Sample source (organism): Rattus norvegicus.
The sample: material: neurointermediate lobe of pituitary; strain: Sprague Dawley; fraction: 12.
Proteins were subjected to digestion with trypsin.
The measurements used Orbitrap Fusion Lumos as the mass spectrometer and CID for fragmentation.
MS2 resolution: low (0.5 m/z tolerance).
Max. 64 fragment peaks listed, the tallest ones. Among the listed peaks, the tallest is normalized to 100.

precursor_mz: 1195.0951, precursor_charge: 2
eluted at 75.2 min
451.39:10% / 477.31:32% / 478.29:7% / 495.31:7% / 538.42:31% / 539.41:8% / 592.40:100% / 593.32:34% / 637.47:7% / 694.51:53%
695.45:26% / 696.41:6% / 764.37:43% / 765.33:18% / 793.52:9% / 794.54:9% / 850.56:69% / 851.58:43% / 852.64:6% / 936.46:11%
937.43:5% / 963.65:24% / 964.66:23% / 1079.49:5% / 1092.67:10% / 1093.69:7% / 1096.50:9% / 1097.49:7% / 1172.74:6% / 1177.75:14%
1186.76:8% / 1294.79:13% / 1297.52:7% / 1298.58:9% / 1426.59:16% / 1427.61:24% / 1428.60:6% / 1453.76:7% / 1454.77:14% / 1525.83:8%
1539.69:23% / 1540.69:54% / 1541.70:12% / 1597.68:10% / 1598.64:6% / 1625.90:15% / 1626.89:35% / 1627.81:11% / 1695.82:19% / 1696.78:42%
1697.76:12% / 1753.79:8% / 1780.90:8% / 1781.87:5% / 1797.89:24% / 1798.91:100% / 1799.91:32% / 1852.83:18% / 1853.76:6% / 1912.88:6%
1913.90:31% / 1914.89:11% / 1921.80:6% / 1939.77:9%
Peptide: [+304.2071]-GDN[+0.9840]GDTAC[+57.0215]SNEIGVGVSK[+304.2071]
Confidence: confident, 98%
PTMs: a TMTpro tag on the N-terminus, deamidation on N3, carbamidomethylation on C8 and a TMTpro tag on K18
Chemical formula: C85[13C]14H163N23[15N]4O38S
Theoretical neutral mass: 2388.1724 Da
Precursor error: +1.4 ppm
Backbone bonds with an ion: 13 of 17
Source protein: Fibrillin-1 (Fbn1, A6HPX0)
Protein positions: 1543-1560
Organism: Rattus norvegicus
Order not shown by the fragments: G1-D2, G4-D5, T6-A7, S9-N10
Assignments:
451.39:10% y1 / 477.31:32% b2 / 478.29:7% b2 isotope / 495.31:7% none / 538.42:31% y2 / 539.41:8% y2 isotope / 592.40:100% b3 / 593.32:34% b3 isotope / 637.47:7% y3 / 694.51:53% y4
695.45:26% y4 isotope / 696.41:6% none / 764.37:43% b5 / 765.33:18% b5 isotope / 793.52:9% y5 / 794.54:9% none / 850.56:69% y6 / 851.58:43% y6 isotope / 852.64:6% none / 936.46:11% b7
937.43:5% b7 isotope / 963.65:24% y7 / 964.66:23% none / 1079.49:5% b8-NH3 / 1092.67:10% y8 / 1093.69:7% y8 isotope / 1096.50:9% b8 / 1097.49:7% b8 isotope / 1172.74:6% none / 1177.75:14% none
1186.76:8% none / 1294.79:13% none / 1297.52:7% b10 / 1298.58:9% none / 1426.59:16% b11 / 1427.61:24% none / 1428.60:6% none / 1453.76:7% y11 / 1454.77:14% none / 1525.83:8% none
1539.69:23% b12 / 1540.69:54% none / 1541.70:12% none / 1597.68:10% none / 1598.64:6% none / 1625.90:15% y13 / 1626.89:35% none / 1627.81:11% none / 1695.82:19% b14 / 1696.78:42% none
1697.76:12% none / 1753.79:8% none / 1780.90:8% y15-NH3 / 1781.87:5% y15-NH3 isotope / 1797.89:24% y15 / 1798.91:100% none / 1799.91:32% none / 1852.83:18% none / 1853.76:6% none / 1912.88:6% y16
1913.90:31% none / 1914.89:11% none / 1921.80:6% b17-NH3 / 1939.77:9% none